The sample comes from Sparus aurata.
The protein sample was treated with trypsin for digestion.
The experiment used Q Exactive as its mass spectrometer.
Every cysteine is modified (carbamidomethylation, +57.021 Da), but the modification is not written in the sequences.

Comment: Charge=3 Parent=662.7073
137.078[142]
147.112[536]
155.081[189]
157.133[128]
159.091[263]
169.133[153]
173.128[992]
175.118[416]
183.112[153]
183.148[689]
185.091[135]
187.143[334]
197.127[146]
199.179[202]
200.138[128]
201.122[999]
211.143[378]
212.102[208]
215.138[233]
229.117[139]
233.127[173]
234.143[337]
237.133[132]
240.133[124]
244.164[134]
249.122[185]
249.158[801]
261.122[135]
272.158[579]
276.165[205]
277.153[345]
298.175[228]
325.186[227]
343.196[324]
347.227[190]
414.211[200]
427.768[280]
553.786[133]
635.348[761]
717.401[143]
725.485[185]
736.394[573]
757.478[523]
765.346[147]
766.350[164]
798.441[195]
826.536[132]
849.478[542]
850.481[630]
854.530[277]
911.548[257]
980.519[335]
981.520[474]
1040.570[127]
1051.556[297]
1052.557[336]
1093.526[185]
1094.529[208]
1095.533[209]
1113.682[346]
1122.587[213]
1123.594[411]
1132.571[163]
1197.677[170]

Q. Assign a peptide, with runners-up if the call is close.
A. LYLYHVTGQGPPSLLLSK [very strong, 99%]

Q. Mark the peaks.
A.
y1	147.112
y2	234.143
y3	347.227
y7	757.478
y8	854.530
y8++	427.768
y9	911.548
y12	1197.677
y14++	717.401
b2	277.153
b10	1132.571
a2	249.158
int(PSL)	298.175
int(LYH)	414.211

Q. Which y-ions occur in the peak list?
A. y1, y2, y3, y7, y8, y9, y12 and y14.

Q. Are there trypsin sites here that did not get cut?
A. Zero.